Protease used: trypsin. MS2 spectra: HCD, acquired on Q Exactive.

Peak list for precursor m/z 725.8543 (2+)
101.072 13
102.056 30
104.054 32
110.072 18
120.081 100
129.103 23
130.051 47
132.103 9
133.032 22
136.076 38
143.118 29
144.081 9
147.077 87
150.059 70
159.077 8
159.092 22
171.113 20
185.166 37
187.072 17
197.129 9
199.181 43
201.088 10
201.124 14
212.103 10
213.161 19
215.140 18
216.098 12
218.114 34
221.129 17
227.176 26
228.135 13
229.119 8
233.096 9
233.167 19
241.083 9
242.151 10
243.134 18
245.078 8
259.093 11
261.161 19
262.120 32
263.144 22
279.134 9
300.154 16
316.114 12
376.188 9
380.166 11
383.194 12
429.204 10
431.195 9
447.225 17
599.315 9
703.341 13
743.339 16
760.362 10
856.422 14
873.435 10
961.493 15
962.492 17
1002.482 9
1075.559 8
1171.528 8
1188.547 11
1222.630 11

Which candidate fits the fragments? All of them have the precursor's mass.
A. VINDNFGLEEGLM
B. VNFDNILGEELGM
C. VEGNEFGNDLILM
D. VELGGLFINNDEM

A, which is VINDNFGLEEGLM. Tally of matched b and y ions: 8 for A, 4 for B, 4 for C and 2 for D.

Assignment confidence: very high, 99%
Peak labels: 120.081 -> imm. F | 150.059 -> y1 | 185.166 -> a2 | 104.054 -> imm. M | 102.056 -> imm. E | 263.144 -> y2 | 213.161 -> b2 | 447.225 -> int FGLE | 743.339 -> b7-NH3 | 300.154 -> int GLE | 856.422 -> b8-NH3 | 703.341 -> b6 | 316.114 -> int EEG | 1188.547 -> b11 | 760.362 -> b7 | 873.435 -> b8 | 431.195 -> y4-H2O | 1002.482 -> b9 | 1171.528 -> b11-NH3